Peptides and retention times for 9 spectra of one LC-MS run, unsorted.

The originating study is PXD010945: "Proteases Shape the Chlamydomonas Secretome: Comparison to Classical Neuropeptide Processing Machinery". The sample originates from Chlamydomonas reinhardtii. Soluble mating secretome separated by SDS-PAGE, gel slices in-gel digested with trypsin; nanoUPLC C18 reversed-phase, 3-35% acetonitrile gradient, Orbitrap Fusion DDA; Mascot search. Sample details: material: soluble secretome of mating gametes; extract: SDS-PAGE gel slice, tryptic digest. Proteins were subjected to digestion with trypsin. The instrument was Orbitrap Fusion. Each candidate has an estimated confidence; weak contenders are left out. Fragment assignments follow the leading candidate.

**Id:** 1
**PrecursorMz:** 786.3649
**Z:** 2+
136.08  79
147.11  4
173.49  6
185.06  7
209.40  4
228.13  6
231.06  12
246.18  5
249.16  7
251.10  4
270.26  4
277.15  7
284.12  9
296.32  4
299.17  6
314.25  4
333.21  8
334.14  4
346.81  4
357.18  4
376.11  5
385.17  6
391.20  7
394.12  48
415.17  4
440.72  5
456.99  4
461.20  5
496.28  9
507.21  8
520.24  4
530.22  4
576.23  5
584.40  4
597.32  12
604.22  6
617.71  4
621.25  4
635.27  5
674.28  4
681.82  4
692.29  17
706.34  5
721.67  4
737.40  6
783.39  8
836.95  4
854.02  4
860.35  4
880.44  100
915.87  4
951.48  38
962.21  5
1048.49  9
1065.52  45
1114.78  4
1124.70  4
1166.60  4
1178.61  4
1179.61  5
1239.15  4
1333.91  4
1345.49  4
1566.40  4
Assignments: 147.11 -> y1, 246.18 -> y2, 333.21 -> y3, 496.28 -> y4, 597.32 -> y5, 783.39 -> y7, 880.44 -> y8, 440.72 -> y8 2+, 951.48 -> y9, 1065.52 -> y10, 1178.61 -> y11, 231.06 -> b2, 394.12 -> b3, 507.21 -> b4, 621.25 -> b5, 692.29 -> b6, 1048.49 -> y10-NH3, 376.11 -> b3-H2O, 604.22 -> b5-NH3, 674.28 -> b6-H2O, 228.13 -> internal-LN, 249.16 -> internal-YL-CO, 251.10 -> internal-YS, 277.15 -> internal-YL, 284.12 -> internal-PGE, 299.17 -> internal-LNA, 385.17 -> internal-PGET, 391.20 -> internal-YLN, 635.27 -> internal-PGETYS, 136.08 -> imm. Y, 1179.61 -> y11 13C
Leading candidate: DDYLNAPGETYSVK (firm)
tR = 67.8 min

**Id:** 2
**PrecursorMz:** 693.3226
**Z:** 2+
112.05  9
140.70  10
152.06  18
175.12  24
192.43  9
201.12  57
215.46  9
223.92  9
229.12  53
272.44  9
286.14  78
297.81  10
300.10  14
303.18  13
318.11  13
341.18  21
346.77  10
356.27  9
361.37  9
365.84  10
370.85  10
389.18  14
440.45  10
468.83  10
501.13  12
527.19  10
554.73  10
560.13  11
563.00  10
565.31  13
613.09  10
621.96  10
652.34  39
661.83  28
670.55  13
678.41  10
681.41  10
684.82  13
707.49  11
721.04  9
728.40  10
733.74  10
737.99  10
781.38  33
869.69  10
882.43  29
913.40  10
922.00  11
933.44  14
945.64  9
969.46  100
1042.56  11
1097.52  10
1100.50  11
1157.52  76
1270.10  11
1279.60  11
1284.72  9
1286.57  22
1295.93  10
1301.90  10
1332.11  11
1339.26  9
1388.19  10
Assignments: 175.12 -> y1, 303.18 -> y2, 565.31 -> y4, 652.34 -> y5, 781.38 -> y6, 882.43 -> y7, 969.46 -> y8, 1100.50 -> y9, 1157.52 -> y10, 1286.57 -> y11, 229.12 -> b2, 286.14 -> b3, 201.12 -> a2, 300.10 -> internal-EGM-H2O, 318.11 -> internal-EGM
Leading candidate: VEGMSTESYVQR (firm)
tR = 48.2 min

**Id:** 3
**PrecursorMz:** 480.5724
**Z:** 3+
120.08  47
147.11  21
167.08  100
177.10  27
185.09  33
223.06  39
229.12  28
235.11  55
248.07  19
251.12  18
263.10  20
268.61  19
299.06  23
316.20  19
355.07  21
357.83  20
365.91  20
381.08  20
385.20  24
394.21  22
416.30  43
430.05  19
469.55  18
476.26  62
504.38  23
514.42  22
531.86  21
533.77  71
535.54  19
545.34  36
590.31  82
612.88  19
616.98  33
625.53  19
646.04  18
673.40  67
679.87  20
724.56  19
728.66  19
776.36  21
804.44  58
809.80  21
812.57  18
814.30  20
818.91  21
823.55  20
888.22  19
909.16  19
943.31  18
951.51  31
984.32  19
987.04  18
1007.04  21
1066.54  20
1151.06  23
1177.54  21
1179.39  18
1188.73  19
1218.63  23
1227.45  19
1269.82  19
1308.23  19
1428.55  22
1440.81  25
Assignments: 147.11 -> y1, 416.30 -> y3, 545.34 -> y4, 673.40 -> y5, 804.44 -> y6, 951.51 -> y7, 476.26 -> y7 2+, 1066.54 -> y8, 533.77 -> y8 2+, 590.31 -> y9 2+, 394.21 -> y6-NH3 2+, 120.08 -> imm. F
Leading candidate: EMLDFMQELRK (firm)
tR = 99.2 min

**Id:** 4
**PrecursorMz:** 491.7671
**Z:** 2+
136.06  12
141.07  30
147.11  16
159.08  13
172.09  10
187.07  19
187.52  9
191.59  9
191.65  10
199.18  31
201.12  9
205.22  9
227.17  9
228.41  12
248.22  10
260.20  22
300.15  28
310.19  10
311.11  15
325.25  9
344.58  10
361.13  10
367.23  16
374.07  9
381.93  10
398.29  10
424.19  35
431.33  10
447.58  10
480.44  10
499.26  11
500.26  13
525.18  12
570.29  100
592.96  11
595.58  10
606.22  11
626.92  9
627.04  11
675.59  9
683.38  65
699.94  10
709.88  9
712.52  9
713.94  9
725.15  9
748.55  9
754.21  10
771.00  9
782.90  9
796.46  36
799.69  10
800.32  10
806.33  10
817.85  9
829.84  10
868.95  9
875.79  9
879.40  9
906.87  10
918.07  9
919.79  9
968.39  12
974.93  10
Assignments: 147.11 -> y1, 260.20 -> y2, 683.38 -> y5, 796.46 -> y6, 187.07 -> b2, 300.15 -> b3, 159.08 -> a2, 424.19 -> internal-FEF
Leading candidate: DAIFEFLK (good)
tR = 91.8 min

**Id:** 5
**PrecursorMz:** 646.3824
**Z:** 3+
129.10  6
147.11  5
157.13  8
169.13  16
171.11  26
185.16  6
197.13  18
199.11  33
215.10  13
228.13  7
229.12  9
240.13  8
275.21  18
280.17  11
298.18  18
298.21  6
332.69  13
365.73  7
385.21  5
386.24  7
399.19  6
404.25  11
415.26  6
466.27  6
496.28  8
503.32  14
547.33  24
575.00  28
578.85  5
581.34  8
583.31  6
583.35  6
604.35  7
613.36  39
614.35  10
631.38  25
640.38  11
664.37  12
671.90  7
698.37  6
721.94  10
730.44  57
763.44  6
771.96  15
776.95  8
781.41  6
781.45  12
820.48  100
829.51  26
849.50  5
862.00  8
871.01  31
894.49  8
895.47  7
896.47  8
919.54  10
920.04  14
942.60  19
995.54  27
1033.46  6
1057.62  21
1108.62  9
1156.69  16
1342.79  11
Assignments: 147.11 -> y1, 275.21 -> y2, 404.25 -> y3, 503.32 -> y4, 631.38 -> y5, 730.44 -> y6, 365.73 -> y6 2+, 829.51 -> y7, 415.26 -> y7 2+, 942.60 -> y8, 1057.62 -> y9, 1156.69 -> y10, 578.85 -> y10 2+, 1342.79 -> y12, 671.90 -> y12 2+, 771.96 -> y14 2+, 820.48 -> y15 2+, 547.33 -> y15 3+, 871.01 -> y16 2+, 919.54 -> y17 2+, 613.36 -> y17 3+, 197.13 -> b2, 298.18 -> b3, 496.28 -> b5, 781.45 -> b8, 995.54 -> b10, 1108.62 -> b11, 129.10 -> y1-H2O, 386.24 -> y3-H2O, 614.35 -> y5-NH3, 862.00 -> y16-H2O 2+, 280.17 -> b3-H2O, 664.37 -> b7-H2O, 763.44 -> b8-H2O, 169.13 -> a2, 640.38 -> precursor-H2O 3+, 171.11 -> internal-PT-CO, 199.11 -> internal-PT, 215.10 -> internal-VD, 228.13 -> internal-VQ, 229.12 -> internal-DL, 385.21 -> internal-PTVS, 583.31 -> internal-PTPTVS, 583.35 -> internal-PTVSVV, 920.04 -> y17 2+ 13C
Leading candidate: VPTPTVSVVDLVVQVEKK (firm)
tR = 110.3 min

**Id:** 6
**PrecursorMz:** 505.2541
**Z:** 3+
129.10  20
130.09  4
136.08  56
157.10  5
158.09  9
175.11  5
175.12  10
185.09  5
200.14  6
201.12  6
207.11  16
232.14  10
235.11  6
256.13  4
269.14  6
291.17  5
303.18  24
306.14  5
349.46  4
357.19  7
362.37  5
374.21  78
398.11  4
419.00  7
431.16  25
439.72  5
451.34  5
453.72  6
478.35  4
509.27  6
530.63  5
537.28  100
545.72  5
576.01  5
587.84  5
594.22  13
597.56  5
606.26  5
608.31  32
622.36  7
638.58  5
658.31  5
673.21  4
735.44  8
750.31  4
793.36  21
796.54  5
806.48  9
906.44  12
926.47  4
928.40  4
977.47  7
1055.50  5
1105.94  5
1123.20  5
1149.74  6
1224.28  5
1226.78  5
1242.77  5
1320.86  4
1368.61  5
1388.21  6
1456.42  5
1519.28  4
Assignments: 175.12 -> y1, 232.14 -> y2, 303.18 -> y3, 374.21 -> y4, 537.28 -> y5, 269.14 -> y5 2+, 608.31 -> y6, 200.14 -> b2, 793.36 -> b7, 906.44 -> b8, 453.72 -> b8 2+, 977.47 -> b9, 158.09 -> y1-NH3, 357.19 -> y4-NH3, 157.10 -> internal-PS-CO, 185.09 -> internal-PS, 207.11 -> internal-AY-CO, 235.11 -> internal-AY, 306.14 -> internal-AYA, 431.16 -> internal-PSMD, 136.08 -> imm. Y
Leading candidate: AKYPSMDLAYAAGR (firm)
tR = 69.3 min

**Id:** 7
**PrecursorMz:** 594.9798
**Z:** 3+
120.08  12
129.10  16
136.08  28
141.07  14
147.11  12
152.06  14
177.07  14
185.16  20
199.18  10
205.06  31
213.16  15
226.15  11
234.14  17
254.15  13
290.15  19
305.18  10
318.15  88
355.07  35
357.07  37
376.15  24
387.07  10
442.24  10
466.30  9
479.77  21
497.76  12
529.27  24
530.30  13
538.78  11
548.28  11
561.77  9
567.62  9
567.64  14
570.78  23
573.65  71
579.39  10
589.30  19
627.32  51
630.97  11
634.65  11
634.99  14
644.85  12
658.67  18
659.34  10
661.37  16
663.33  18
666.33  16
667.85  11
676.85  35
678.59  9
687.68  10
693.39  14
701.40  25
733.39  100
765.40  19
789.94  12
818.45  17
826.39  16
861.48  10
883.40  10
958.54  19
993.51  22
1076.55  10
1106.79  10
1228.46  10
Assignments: 147.11 -> y1, 234.14 -> y2, 305.18 -> y3, 442.24 -> y4, 529.27 -> y5, 666.33 -> y6, 765.40 -> y7, 993.51 -> y9, 570.78 -> y10 2+, 627.32 -> y11 2+, 676.85 -> y12 2+, 733.39 -> y13 2+, 789.94 -> y14 2+, 818.45 -> y15 2+, 205.06 -> b2, 318.15 -> b3, 530.30 -> b5, 129.10 -> y1-H2O, 1076.55 -> y10-CH4SO, 538.78 -> y10-CH4SO 2+, 561.77 -> y10-H2O 2+, 644.85 -> y12-CH4SO 2+, 667.85 -> y12-H2O 2+, 701.40 -> y13-CH4SO 2+, 141.07 -> b2-CH4SO, 254.15 -> b3-CH4SO, 466.30 -> b5-CH4SO, 579.39 -> b6-CH4SO, 177.07 -> a2, 290.15 -> a3, 573.65 -> precursor-CH4SO 3+, 589.30 -> precursor-NH3 3+, 185.16 -> internal-IV-CO, 213.16 -> internal-IV, 376.15 -> internal-LM[+15.9949]D
Leading candidate: M[+15.9949]GIIVLM[+15.9949]DIVHSHASK (firm)
tR = 84.1 min

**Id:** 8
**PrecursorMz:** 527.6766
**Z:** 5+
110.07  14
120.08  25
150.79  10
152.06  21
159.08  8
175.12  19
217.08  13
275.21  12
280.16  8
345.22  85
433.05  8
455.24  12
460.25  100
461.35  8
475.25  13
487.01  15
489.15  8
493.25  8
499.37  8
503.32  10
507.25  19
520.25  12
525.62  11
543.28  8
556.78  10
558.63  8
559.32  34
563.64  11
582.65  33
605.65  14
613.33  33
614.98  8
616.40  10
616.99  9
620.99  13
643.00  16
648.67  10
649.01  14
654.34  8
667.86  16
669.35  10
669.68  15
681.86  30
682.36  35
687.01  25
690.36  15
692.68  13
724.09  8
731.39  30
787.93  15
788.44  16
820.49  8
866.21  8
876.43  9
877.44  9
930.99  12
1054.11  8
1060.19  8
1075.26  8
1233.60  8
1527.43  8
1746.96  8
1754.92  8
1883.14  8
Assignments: 175.12 -> y1, 345.22 -> y3, 460.25 -> y4, 559.32 -> y5, 280.16 -> y5 2+, 649.01 -> y17 3+, 520.25 -> b4, 690.36 -> b6, 876.43 -> b7, 507.25 -> b8 2+, 556.78 -> b9 2+, 613.33 -> b10 2+, 681.86 -> b11 2+, 731.39 -> b12 2+, 787.93 -> b13 2+, 525.62 -> b13 3+, 563.64 -> b14 3+, 582.65 -> b15 3+, 654.34 -> b17 3+, 692.68 -> b18 3+, 217.08 -> internal-TD, 110.07 -> imm. H, 682.36 -> b11 2+ 13C, 788.44 -> b13 2+ 13C, 877.44 -> b7 13C
Leading candidate: RYEALGWHVIHVINGNTDVDGLR (firm)
tR = 95.7 min

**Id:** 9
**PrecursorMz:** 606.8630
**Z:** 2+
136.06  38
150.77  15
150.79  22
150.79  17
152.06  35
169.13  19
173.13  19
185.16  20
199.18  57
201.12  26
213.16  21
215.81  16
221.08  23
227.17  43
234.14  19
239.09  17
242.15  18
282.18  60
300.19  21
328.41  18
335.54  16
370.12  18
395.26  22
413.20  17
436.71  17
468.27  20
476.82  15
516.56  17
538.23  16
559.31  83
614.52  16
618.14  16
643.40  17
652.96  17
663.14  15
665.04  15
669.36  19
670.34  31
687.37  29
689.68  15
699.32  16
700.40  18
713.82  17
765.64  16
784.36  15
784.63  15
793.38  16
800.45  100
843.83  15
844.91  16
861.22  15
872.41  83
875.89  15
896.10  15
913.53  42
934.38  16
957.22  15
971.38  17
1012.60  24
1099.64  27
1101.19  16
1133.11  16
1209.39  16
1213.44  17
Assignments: 234.14 -> y2, 559.31 -> y5, 687.37 -> y6, 800.45 -> y7, 913.53 -> y8, 1012.60 -> y9, 1099.64 -> y10, 201.12 -> b2, 300.19 -> b3, 669.36 -> y6-H2O, 670.34 -> y6-NH3, 282.18 -> b3-H2O, 395.26 -> b4-H2O, 173.13 -> a2, 413.20 -> internal-PVES
Leading candidate: LSVLLQPVESK (firm)
tR = 80.0 min